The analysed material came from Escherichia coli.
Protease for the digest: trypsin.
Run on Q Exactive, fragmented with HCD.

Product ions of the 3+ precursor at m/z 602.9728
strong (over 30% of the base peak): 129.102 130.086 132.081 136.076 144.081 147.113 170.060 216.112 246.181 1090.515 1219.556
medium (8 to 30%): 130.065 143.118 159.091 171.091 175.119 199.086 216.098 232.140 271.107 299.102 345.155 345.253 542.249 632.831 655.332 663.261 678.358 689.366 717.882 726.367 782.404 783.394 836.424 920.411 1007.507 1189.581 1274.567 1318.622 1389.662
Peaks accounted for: 147.113 = y1 +K, 246.181 = y2 +V, 345.253 = y3 +V, 1007.507 = y9, 632.831 = y11++ +TR, 689.366 = y12++ +I, 717.882 = y13++ +G, 782.404 = y14++ +E, 129.102 = y1-H2O, 130.086 = y1-NH3, 216.112 = a1, 345.155 = a2, 663.261 = int(PYSAED), 136.076 = immonium Y, 159.091 = immonium W
Putative peptide: (+57.02)-WEGITRPYSAEDVVK
Posterior probability: 75%